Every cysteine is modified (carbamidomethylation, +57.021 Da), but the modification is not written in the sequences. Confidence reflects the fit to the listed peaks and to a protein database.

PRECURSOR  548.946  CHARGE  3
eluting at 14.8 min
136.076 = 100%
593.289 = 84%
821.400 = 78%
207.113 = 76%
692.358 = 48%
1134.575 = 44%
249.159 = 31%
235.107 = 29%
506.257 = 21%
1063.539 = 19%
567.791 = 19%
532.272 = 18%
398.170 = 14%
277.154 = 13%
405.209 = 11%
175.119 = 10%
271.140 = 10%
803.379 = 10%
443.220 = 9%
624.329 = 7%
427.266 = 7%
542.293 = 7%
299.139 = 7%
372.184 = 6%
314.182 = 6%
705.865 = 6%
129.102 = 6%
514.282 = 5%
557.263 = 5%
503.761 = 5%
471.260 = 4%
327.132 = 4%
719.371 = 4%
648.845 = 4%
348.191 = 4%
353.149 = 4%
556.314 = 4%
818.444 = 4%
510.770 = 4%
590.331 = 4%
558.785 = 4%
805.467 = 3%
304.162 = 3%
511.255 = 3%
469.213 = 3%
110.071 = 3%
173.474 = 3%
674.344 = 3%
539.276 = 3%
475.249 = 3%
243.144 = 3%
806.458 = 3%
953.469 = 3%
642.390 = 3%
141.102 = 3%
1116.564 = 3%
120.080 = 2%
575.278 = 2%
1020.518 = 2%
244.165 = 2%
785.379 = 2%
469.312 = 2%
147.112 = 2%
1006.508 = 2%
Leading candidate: AYYIAK[GG]EVSTTER
Assignment confidence: near certain, 99%
Monoisotopic mass: 1643.8155 Da | Protein match: FERM, ARHGEF and pleckstrin domain-containing protein 1 (Farp1, F8VPU2) | Neutral mass: 1643.816 Da | Order not fixed by the main ion series: A1-Y2
Matched peaks:
m/z 136.076: Imm-Y
m/z 593.289: y5
m/z 821.400: y7
m/z 207.113: a2
m/z 692.358: y6
m/z 1134.575: y9
m/z 249.159: internal-YI-CO
m/z 235.107: b2
m/z 506.257: y4
m/z 1063.539: y8
m/z 567.791: y9^2+
m/z 532.272: y8^2+
m/z 398.170: b3
m/z 277.154: internal-YI
m/z 405.209: y3
m/z 175.119: y1
m/z 624.329: y10^2+
m/z 427.266: internal-IAK[GG]
m/z 542.293: internal-AK[GG]EV
m/z 299.139: internal-YY-CO
m/z 314.182: internal-AK[GG]
m/z 705.865: y11^2+
m/z 471.260: internal-K[GG]EV
m/z 327.132: internal-YY
m/z 348.191: internal-YIA
m/z 590.331: internal-YIAK[GG]
m/z 558.785: y9-H2O^2+
m/z 304.162: y2
m/z 511.255: b4
m/z 674.344: y6-H2O
m/z 953.469: b7
m/z 1116.564: y9-H2O
m/z 575.278: y5-H2O

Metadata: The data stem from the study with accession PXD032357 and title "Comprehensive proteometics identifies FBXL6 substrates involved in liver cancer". The sample was taken from Mus musculus. Sample details: material: liver tissue; health: hepatocellular carcinoma. The digesting enzyme was trypsin. Setup: Orbitrap Fusion, HCD.